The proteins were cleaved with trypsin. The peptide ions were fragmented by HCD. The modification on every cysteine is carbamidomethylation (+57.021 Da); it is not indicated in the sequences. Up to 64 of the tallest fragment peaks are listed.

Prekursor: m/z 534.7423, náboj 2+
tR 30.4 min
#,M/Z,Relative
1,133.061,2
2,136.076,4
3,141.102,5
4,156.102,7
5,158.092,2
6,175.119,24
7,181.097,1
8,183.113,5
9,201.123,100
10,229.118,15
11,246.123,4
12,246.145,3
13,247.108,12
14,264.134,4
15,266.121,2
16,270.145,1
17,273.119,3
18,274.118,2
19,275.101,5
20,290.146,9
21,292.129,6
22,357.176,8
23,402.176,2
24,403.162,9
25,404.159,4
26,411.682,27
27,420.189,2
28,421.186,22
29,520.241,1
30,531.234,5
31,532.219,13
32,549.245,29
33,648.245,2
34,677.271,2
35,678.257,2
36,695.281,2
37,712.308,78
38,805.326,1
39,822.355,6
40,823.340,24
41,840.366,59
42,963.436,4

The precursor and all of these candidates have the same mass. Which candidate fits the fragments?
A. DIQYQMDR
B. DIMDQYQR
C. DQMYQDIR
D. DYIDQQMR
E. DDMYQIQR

The answer is A.

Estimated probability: 0.99
Matched peaks: y1 175.12 | y2 290.15 | y3 421.19 | y4 549.25 | y5 712.31 | y6 840.37 | b2 229.12 | b3 357.18 | b4 520.24 | y1-NH3 158.09 | y2-NH3 273.12 | y3-NH3 404.16 | y4-H2O 531.23 | y4-NH3 532.22 | y4-H2O++ 266.12 | y5-NH3 695.28 | y6-H2O 822.36 | y6-NH3 823.34 | y6-H2O++ 411.68 | a2 201.12 | internal-QY-CO 264.13 | internal-QY 292.13 | internal-QYQ 420.19 | Imm-Y 136.08